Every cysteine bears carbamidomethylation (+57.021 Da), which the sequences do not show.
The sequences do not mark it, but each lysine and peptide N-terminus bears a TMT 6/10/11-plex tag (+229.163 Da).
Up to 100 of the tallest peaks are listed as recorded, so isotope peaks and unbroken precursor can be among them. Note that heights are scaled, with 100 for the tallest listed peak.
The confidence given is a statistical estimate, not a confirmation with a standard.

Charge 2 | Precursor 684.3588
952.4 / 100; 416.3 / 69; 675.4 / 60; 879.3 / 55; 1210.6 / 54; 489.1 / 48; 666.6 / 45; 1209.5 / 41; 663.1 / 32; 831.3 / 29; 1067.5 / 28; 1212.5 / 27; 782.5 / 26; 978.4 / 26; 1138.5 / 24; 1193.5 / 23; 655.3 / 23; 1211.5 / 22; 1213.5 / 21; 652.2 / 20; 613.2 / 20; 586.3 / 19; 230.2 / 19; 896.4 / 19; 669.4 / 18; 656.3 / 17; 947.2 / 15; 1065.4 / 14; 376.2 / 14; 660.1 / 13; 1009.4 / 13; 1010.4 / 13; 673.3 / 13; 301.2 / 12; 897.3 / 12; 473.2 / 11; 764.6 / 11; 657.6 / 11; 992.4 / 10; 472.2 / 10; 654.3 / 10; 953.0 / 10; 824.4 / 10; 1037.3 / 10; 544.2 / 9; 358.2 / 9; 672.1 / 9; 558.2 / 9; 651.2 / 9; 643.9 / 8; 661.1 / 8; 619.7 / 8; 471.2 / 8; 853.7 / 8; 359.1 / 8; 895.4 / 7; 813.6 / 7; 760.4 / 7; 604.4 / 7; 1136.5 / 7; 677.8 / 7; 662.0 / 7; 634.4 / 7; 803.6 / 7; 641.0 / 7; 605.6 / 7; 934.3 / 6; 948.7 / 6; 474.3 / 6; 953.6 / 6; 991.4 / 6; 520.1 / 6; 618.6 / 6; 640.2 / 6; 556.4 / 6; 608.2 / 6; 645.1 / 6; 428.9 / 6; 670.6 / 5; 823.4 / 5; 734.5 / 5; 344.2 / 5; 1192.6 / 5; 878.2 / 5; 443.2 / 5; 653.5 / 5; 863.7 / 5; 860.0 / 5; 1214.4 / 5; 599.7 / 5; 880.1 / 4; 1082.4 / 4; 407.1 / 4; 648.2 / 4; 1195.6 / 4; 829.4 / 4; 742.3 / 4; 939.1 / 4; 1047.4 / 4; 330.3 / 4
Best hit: ADGISSAFSQR
Confidence: 99%
Modified residues: only the fixed ones; Elemental formula: C55[13C]4H95N16[15N]O20; Bond coverage: 10 of 10; Precursor neutral mass: 1366.703 Da; Stretches of unproven order: none
Annotation: 301.2 = b1+ | 416.3 = b2+ | 473.2 = b3+ | 520.1 = y4-NH3+ | 558.2 = a4+ | 586.3 = b4+ | 608.2 = y5+ | 655.3 = b5-H2O+ | 673.3 = b5+ | 675.4 = parent-H2O++ | 742.3 = b6-H2O+ | 760.4 = b6+ | 831.3 = b7+ | 895.4 = y8+ | 934.3 = y9-H2O+ | 952.4 = y9+ | 978.4 = b8+ | 1047.4 = b9-H2O+ | 1065.4 = b9+ | 1067.5 = y10+ | 1193.5 = b10+

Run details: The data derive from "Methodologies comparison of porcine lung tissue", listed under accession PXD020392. Sample organism: Sus scrofa domesticus. Sample details: material: lung tissue; tmt mix: control and hydrogen sulfide inhalation lung samples; fraction: fraction 4. The proteins underwent trypsin digestion. Acquisition: CID on Orbitrap Fusion Lumos. Fragments were measured at unit resolution, so match them within 0.5 m/z.